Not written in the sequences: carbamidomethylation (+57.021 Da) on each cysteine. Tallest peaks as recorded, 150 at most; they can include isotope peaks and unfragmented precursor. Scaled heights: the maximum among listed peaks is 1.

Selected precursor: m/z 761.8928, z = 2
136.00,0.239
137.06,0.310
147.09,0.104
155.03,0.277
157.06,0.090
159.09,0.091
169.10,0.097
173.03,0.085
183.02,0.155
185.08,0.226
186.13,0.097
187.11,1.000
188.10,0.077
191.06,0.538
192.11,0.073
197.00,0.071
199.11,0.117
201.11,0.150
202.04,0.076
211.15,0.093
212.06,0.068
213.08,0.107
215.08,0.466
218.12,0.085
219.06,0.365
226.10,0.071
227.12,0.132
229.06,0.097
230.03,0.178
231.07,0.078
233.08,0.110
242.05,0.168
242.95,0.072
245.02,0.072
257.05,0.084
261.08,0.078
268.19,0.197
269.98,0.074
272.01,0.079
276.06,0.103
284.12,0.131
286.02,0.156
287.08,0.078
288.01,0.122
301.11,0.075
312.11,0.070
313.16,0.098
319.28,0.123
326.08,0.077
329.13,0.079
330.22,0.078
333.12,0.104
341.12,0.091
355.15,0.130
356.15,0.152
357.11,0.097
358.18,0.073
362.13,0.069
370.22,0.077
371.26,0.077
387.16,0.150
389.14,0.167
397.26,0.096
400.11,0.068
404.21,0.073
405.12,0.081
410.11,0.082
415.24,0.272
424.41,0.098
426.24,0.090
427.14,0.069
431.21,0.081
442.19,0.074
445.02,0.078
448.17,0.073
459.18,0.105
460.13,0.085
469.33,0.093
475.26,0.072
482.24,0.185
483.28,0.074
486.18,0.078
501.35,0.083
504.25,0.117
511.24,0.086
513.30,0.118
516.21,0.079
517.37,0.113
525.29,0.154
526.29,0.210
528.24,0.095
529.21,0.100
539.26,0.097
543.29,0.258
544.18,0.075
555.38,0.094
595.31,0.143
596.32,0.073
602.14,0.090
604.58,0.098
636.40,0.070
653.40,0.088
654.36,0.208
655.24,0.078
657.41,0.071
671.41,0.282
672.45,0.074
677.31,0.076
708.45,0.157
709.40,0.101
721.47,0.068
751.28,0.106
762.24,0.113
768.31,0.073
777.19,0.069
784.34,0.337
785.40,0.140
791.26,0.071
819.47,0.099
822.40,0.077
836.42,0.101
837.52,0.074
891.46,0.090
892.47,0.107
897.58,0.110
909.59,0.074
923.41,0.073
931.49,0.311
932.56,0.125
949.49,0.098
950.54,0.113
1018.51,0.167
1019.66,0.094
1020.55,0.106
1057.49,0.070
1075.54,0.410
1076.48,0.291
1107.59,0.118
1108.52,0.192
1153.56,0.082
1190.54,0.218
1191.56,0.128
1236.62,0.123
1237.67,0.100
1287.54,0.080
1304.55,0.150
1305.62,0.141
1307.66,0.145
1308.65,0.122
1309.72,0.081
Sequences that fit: {"FANDGSFLQQFLK[Label:13C(6)15N(2)]": "secure, 99%"}
PTMs: a heavy SILAC label on K13
Molecular formula: C65[13C]6H103N15[15N]2O20
Precursor mass error: +0.2 ppm
Protein: SURP and G-patch domain-containing protein 1 (SUGP1, Q8IWZ8)
Annotated peaks:
155.03: y1
268.19: y2
415.24: y3
543.29: y4
671.41: y5
784.34: y6
931.49: y7
1018.51: y8
1075.54: y9
1190.54: y10
1304.55: y11
219.06: b2
333.12: b3
448.17: b4
1108.52: b10
137.06: y1-H2O
397.26: y3-H2O
525.29: y4-H2O
526.29: y4-NH3
654.36: y5-NH3
1057.49: y9-H2O
201.11: b2-H2O
431.21: b4-NH3
191.06: a2
544.18: y4 isotope
655.24: y5-NH3 isotope
672.45: y5 isotope
785.40: y6 isotope
932.56: y7 isotope
1019.66: y8 isotope
1076.48: y9 isotope
1191.56: y10 isotope
1305.62: y11 isotope

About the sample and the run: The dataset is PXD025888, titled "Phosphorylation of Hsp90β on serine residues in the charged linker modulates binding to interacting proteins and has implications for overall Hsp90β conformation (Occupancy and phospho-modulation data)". Species of origin: Homo sapiens. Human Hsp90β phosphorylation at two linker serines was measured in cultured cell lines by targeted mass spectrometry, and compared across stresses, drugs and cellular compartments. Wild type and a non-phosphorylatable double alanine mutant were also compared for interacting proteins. Note that the instrument was Orbitrap Fusion. Expect fragment mass errors of up to 0.5 m/z.